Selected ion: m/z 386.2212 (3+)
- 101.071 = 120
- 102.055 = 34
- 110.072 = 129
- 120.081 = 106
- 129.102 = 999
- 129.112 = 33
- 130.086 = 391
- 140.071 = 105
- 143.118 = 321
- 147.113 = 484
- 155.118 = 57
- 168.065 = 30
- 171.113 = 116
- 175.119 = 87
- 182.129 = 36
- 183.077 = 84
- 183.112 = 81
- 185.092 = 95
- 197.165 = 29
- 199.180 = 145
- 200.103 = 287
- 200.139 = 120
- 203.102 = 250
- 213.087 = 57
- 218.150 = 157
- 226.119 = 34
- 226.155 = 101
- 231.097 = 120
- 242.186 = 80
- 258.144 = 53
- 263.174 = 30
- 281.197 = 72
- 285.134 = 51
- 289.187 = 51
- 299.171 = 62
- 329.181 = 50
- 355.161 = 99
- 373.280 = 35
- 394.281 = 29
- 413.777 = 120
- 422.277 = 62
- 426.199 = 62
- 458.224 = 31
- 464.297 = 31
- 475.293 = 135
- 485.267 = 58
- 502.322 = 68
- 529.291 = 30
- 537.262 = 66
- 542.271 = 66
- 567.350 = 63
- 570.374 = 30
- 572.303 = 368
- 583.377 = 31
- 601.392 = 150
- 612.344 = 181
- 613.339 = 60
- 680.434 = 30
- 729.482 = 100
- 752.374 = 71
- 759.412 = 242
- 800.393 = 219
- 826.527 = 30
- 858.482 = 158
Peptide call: VAQVFHSVAAK (confidence 99%)
Elemental formula: C53H85N15O14
Monoisotopic mass: 1155.6400 Da
Share of listed intensity explained: 52%
Backbone bonds with an ion: 9 of 10
Protein match: Ubiquinone/menaquinone biosynthesis C-methyltransferase UbiE (ubiE, Q9KVQ6)
Residues: 34-44
Stretches of unproven order: S7-V8
Fragment matches: 129.10: y1-H2O+, 147.11: y1+, 130.09: y1-NH3+, 143.12: a2+, 759.41: y7+, 612.34: y6+, 858.48: y8+, 218.15: y2+, 475.29: y5+, 110.07: imm(H), 101.07: imm(Q), 200.14: y2-H2O+, 171.11: b2+, 120.08: imm(F), 752.37: b7-NH3+, 299.17: b3+, 258.14: internal SVA, 289.19: y3+, 329.18: internal SVAA, 529.29: y10++

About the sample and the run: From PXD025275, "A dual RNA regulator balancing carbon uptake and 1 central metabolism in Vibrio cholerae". This one is from Vibrio cholerae O1 biovar El Tor str. N16961. Sample conditions: material: cell lysate immunoprecipitate; genotype: wild type with empty vector control; treatment: anti-FLAG pull-down; medium: LB; time: mid-log phase. The proteins had been digested by trypsin. Setup: Q Exactive Plus, HCD.